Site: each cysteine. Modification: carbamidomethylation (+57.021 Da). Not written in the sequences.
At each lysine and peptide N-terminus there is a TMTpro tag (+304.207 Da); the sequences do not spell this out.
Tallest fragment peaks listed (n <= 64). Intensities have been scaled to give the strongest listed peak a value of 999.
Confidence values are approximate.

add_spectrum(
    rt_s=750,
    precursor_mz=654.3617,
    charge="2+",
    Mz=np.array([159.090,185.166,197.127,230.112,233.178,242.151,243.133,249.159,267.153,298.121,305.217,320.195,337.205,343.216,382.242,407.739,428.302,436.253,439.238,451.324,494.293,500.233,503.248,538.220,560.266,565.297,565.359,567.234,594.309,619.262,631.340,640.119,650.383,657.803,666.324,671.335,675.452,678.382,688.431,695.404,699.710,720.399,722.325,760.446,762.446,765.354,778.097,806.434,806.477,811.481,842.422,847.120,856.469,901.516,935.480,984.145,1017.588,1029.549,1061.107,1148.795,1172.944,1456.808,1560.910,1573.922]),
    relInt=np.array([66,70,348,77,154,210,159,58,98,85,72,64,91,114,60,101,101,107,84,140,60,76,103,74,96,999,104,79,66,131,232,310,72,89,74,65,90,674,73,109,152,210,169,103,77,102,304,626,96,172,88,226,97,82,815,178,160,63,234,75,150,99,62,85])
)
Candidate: MELQEIQL
Estimated confidence: low, 60%
Other possibilities: MEIQEIQL - very low, 30%
Marked peaks for the leading candidate:
  436.253 b1+
  565.297 b2+
  678.382 b3+
  806.434 b4+
  935.480 b5+
  242.151 y2-H2O+
  243.133 y2-NH3+
  650.383 a3+
  500.233 int ELQE

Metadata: The biological source of the sample is Homo sapiens. The sample: run type: fraction series; material: spinal cord tissue; extract: high-pH reversed-phase peptide fraction; fraction: 62. Protease for the digest: trypsin. The instrument was Orbitrap Astral, and the fragmentation method was HCD.